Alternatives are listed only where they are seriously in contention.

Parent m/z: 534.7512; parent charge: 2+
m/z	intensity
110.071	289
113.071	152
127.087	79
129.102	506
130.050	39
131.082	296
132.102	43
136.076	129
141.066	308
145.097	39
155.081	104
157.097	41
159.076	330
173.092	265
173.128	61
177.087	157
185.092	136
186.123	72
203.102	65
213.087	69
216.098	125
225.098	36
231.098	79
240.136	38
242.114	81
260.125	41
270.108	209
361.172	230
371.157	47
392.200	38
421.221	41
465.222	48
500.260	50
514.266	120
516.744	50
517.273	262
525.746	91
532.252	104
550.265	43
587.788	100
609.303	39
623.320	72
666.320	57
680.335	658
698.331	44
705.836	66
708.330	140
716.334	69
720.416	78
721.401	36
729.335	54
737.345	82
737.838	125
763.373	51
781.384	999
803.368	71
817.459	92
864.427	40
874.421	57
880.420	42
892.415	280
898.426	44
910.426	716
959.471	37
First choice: GTETYRPSSA (prob. 0.99)
Precursor mass error: -0.5 ppm
Cleavages seen: 6 of 9
Protein: Importin subunit beta-1 (KPNB1, Q14974)
Measured neutral mass: 1067.488 Da
Order taken from the database: G1-T2, P7-S8, S9-A10
Interpreted peaks: y2 (177.09) | y4 (361.17) | y5 (517.27) | y6 (680.34) | y7 (781.38) | y8 (910.43) | b2 (159.08) | b6 (708.33) | b8 (892.42) | y7-H2O (763.37) | b2-H2O (141.07) | b3-H2O (270.11) | b4-H2O (371.16) | a2 (131.08) | a3 (260.13) | prec-H2O++ (525.75) | internal PS-CO (157.10) | internal PS (185.09) | internal TE-CO (203.10) | internal TE-H2O (213.09) | internal TE (231.10) | internal TYR (421.22) | internal ETYR (550.27) | imm. Y (136.08)

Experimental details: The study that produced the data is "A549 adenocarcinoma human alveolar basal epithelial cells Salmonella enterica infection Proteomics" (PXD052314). The study's record names Escherichia coli and Homo sapiens. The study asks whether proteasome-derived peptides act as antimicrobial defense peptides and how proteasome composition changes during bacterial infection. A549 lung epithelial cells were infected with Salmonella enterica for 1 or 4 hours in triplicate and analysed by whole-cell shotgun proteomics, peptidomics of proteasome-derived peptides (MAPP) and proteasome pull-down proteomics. Recorded for this sample: strain: A549; material: cells. Was there a digestion step? No, the peptides were measured without protease treatment. The fragmentation method was HCD, and the measurements were made on Orbitrap Exploris 480.